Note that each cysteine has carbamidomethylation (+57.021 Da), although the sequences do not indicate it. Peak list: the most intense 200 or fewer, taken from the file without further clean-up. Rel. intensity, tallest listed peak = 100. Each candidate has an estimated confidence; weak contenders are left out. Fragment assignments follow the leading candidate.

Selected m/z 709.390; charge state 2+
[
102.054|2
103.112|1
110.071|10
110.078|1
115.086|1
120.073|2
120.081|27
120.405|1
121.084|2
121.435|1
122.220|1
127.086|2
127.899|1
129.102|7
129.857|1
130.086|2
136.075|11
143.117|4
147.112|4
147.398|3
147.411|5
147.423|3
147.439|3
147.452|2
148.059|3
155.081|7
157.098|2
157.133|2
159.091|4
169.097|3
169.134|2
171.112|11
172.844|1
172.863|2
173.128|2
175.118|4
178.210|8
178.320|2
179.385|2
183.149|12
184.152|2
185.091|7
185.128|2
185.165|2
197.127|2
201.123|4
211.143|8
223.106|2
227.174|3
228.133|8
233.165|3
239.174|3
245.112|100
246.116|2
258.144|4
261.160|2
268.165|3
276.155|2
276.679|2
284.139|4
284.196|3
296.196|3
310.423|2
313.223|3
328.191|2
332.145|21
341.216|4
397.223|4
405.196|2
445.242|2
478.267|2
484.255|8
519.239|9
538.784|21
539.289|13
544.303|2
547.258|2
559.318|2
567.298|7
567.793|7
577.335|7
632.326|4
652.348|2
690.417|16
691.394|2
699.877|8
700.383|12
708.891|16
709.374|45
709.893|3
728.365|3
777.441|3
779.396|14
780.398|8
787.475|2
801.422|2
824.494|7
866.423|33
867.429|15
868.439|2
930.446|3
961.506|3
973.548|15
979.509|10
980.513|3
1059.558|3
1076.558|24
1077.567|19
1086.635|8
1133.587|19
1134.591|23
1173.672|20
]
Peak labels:
  148.059 y1
  245.112 y2
  332.145 y3
  728.365 y6
  478.267 b4
  577.335 b5
  690.417 b6
  787.475 b7
  973.548 b8
  1086.635 b9
  1173.672 b10
  559.318 b5-H2O
  223.106 a2
  700.383 precursor-H2O^2
  397.223 int(LPW)
  484.255 int(PWLS)
  102.054 imm E
  136.075 imm Y
  159.091 imm W
  246.116 y2+i
ID: YSVKVLPWLSPE [firm]
Modified residues: none
Calculated mass: 1416.7653 Da
Explained intensity: 30%
Bond coverage: 8 of 11
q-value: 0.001
Neutral mass: 1416.765 Da
Order not fixed by the main ion series: Y1-K4

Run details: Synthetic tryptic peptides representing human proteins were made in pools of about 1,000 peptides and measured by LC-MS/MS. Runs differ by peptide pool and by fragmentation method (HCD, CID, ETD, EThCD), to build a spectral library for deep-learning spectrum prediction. Precursors were fragmented using HCD; instrument: Orbitrap Fusion ETD. Origin: chemical peptide synthesis.